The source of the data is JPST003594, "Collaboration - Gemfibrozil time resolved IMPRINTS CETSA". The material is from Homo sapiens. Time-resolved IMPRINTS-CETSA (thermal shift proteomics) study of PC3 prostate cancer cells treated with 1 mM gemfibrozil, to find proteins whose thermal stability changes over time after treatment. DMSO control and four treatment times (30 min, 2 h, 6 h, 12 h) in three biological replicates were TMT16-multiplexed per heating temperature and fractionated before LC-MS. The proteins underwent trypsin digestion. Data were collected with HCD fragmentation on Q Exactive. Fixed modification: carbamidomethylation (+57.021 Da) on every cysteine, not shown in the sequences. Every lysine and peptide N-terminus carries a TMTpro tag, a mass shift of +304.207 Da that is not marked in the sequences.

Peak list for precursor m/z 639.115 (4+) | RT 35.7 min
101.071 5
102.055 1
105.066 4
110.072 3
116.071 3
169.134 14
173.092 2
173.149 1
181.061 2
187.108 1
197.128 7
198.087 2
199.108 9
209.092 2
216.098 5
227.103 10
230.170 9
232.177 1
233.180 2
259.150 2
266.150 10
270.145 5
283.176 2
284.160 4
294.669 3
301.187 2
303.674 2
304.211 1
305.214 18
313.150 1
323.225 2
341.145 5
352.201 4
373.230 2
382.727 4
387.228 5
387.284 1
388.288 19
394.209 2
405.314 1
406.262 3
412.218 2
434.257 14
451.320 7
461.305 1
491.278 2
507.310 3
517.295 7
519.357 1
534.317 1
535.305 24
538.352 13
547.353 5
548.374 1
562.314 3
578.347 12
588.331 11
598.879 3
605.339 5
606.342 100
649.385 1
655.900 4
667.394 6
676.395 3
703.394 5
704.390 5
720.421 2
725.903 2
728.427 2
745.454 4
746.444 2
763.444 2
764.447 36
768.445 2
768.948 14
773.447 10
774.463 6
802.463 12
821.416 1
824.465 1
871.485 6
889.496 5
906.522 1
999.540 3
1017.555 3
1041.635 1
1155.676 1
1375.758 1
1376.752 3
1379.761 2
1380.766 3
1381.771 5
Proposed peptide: ETAPVSQPENKPESK, probability 99%
Mods: only the fixed ones
Intensity explained: 78%
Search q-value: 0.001
Protein match: BAG family molecular chaperone regulator 3 (BAG3, O95817)
Protein positions: 310-324
Species: Homo sapiens
Precursor neutral mass: 2552.431 Da
Residues whose order the peaks leave open: none
Fragment ions:
Imm-Q 101.071
Imm-E 102.055
int. PV-CO 169.134
int. TA 173.092
int. VS 187.108
int. PV 197.128
int. SQ-H2O 198.087
int. PE-CO 199.108
int. PE-H2O 209.092
int. SQ 216.098
int. PE 227.103
int. PVS-H2O 266.150
int. TAP 270.145
int. PVS 284.160
intact tag 305.214
int. SQP 313.150
int. PEN 341.145
y4^2 382.727
a1 406.262
int. PVSQ 412.218
b1 434.257
y1 451.320
a2 507.310
b2-H2O 517.295
int. NK-CO 519.357
b2 535.305
y2 538.352
int. NK 547.353
a3 578.347
b3-H2O 588.331
y5^2 598.879
b3 606.342
y3-H2O 649.385
y6^2 655.900
y3 667.394
int. ENK 676.395
b4 703.394
y7^2 720.421
y4-H2O 746.444
y4 764.447
y8^2 768.948
int. PENK 773.447
a5 774.463
b5 802.463
y9-NH3^2 824.465
b6-H2O 871.485
b6 889.496
b7-H2O 999.540
b7 1017.555